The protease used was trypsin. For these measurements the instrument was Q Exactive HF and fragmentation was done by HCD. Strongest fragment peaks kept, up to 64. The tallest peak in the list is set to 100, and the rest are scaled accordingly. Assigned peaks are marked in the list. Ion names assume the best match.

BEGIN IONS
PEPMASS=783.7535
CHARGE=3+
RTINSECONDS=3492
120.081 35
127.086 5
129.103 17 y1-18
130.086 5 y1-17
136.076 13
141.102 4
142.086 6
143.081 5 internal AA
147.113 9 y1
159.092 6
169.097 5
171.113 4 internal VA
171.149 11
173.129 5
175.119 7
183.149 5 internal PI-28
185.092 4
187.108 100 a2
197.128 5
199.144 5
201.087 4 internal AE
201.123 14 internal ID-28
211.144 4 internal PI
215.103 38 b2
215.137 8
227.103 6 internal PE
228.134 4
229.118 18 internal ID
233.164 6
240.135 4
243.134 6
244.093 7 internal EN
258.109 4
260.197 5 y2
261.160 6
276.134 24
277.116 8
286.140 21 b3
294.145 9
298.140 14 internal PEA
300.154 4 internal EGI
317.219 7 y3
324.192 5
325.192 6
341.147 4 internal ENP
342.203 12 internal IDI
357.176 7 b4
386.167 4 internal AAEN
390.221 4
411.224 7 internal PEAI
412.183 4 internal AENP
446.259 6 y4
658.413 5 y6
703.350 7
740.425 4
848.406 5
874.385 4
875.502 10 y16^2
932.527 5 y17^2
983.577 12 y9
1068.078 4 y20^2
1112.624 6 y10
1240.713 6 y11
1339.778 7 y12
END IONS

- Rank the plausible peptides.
  DVAAENPEAIVKEPIDIVEGIK
Posterior probability: 99%

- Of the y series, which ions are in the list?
  y1, y2, y3, y4, y6, y9, y10, y11, y12, y16, y17 and y20.

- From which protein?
  Succinate--CoA ligase [ADP-forming] subunit beta, mitochondrial (Sucla2, Q9Z2I9), residues 194 to 215.

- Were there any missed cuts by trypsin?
  Missed cleavages: 1; C-terminal to K12.

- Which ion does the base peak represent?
  The ion a2 accounts for m/z 187.108: the first 2 residues (DV), charge 1+, minus CO.